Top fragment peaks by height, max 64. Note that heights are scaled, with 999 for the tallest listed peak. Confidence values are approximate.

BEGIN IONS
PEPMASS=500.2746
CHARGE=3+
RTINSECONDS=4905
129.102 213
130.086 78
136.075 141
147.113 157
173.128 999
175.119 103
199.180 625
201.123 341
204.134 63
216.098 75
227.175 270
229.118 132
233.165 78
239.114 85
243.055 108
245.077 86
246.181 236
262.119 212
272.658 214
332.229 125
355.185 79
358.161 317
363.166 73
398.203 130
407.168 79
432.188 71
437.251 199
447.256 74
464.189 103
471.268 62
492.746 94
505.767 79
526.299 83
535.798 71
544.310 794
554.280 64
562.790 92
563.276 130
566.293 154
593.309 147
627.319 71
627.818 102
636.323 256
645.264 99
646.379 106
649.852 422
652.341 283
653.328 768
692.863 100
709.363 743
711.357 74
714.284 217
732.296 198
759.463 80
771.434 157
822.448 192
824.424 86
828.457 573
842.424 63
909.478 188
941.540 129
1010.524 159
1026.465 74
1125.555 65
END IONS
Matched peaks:
mz,ion
129.102,y1-H2O
130.086,y1-NH3
147.113,y1
173.128,a2
201.123,b2
272.658,y5(2+)
332.229,y3
358.161,internal IDE
398.203,internal PN[Deamidated]GK
447.256,y4
535.798,y11(2+)
544.310,y5
593.309,y12(2+)
649.852,y13(2+)
771.434,y8
828.457,y9
842.424,b9
941.540,y10
Peptide candidates:
* TVIDEIGGGIPN[Deamidated]GKK 0.99
Modifications: deamidation on N12 | Molecular formula: C65H111N17O23 | Monoisotopic mass: 1497.8039 Da | Precursor error: -1.3 ppm | Cleavages seen: 11 of 14

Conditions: Recorded for this sample: material: cell lysate; treatment: vehicle (DMSO); time: 4 h. The proteins had been digested by trypsin. Mass spectrometer used: Orbitrap Fusion.